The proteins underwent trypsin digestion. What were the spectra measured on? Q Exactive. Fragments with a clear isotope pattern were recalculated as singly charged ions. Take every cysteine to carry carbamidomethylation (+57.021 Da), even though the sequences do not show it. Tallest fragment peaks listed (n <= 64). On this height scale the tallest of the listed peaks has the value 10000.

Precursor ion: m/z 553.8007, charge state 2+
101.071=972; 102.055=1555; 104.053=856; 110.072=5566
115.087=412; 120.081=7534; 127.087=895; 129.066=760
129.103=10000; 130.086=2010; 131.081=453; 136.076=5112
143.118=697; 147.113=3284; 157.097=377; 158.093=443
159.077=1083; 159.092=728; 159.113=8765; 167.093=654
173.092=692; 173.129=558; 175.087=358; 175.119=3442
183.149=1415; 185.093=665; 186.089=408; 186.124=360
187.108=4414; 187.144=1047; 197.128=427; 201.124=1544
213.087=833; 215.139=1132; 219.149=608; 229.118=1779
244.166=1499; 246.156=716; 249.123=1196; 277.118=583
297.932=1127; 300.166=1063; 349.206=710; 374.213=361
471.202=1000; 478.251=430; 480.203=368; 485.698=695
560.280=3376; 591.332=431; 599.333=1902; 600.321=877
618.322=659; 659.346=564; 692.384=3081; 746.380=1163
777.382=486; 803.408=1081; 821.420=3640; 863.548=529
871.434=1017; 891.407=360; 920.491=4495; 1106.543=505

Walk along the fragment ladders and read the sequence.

Since the precursor at m/z 553.8007 has charge 2+, its neutral mass is 1105.587 Da.

y series from the C-terminal end, starting value H2O + H+ (19.018):
y1 147.113: +128.095 = K
y3 349.206: +202.093 = maybe A + M, or T + T; order not shown
y4 478.251: +129.045 = E
y5 591.332: +113.081 = L/I
y6 692.384: +101.052 = T
y7 821.420: +129.036 = E
y8 920.491: +99.071 = V
Step from the last y ion to MH+: 186.10 = maybe S + V; order not shown

So far the sequence reads <186.10>VETLE<202.093>K, with masses in place of the unread parts. L is written for L/I.

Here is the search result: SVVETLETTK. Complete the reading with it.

186.10 = SV (calculated 186.100)
202.093 = TT (calculated 202.095)
Calculated mass 1105.587 Da; observed 1105.587 Da.

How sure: 99%
Peak annotations:
- 147.113: y1
- 349.206: y3
- 478.251: y4
- 591.332: y5
- 692.384: y6
- 821.420: y7
- 920.491: y8
- 187.108: b2
- 129.103: y1-H2O
- 130.086: y1-NH3
- 803.408: y7-H2O
- 159.113: a2
- 102.055: Imm-E